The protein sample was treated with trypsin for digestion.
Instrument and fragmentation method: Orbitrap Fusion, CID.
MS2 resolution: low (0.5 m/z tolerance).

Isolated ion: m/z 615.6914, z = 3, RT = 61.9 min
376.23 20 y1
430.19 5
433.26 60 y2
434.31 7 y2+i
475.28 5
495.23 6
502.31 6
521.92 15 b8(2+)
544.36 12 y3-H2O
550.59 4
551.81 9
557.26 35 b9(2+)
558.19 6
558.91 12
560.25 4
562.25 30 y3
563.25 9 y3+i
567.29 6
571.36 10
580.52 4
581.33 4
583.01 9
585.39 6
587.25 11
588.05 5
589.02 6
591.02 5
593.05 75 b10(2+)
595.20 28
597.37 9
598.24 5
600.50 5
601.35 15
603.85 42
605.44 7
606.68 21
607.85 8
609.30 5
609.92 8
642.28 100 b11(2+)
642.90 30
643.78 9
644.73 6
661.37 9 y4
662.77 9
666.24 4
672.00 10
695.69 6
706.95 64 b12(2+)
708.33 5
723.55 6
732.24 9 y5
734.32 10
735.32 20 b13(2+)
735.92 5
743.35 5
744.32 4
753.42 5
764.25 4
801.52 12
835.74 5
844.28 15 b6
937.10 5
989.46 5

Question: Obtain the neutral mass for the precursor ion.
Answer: The m/z less the proton mass (1.00728), all multiplied by 3, is 1844.052 Da.

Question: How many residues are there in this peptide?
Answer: 14 residues.

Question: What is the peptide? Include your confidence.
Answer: [+229.1629]-TDAAQQVVAAVEGK[+229.1629]
Estimated probability: 99%

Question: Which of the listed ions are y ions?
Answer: y1, y2, y3, y4 and y5.

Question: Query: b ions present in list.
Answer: b6, b8, b9, b10, b11, b12 and b13.

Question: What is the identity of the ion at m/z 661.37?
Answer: The ion y4 accounts for m/z 661.37: the last 4 residues (VEGK), charge 1+.

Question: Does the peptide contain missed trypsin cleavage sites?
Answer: Count: 0.